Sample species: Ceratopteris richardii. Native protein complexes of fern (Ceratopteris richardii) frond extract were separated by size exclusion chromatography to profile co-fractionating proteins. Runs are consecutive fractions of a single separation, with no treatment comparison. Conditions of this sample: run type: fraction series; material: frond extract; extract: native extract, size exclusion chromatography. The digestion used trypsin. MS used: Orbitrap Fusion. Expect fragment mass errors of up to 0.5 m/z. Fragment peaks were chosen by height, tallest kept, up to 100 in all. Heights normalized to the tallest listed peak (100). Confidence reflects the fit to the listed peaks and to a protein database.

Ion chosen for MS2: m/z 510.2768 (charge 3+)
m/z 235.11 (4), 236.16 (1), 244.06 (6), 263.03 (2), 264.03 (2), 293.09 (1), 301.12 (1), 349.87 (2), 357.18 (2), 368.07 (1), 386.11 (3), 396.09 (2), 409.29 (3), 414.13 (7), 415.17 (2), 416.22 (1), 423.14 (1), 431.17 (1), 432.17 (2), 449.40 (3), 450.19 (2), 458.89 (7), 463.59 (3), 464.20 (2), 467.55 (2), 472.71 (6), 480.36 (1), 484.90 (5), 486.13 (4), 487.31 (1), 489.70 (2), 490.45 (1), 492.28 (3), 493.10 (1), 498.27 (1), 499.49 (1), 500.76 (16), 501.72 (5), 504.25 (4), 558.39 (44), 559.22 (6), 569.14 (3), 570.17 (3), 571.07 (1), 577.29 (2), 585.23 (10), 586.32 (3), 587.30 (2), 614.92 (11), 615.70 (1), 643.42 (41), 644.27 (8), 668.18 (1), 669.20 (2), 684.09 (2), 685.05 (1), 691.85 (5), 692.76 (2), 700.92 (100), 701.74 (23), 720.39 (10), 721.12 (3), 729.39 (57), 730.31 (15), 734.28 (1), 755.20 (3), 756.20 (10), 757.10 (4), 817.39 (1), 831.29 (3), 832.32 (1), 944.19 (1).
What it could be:
1) AGDGLFHFVVEIPK - 99%
PTMs: none; Formula: C73H109N17O19; Calculated monoisotopic mass: 1527.8086 Da; Matched intensity: 61%; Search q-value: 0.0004; Protein match: inorganic diphosphatase (KP509_30G003600, A0A8T2R073); Protein's organism: Ceratopteris richardii; Order not fixed by the main ion series: D3-G4, H7-V9, V10-E11, I12-K14
Explained peaks: y3 (357.18); a5 (386.11); b5-H2O (396.09); b5 (414.13); b5 13C (415.17); b9++ (472.71); y8++ (484.90); y9++ (558.39); y5 (585.23); y5 13C (586.32); y10++ (614.92); y11++ or b12++ (643.42); y12++ (700.92); y13-H2O++ (720.39); y13++ (729.39)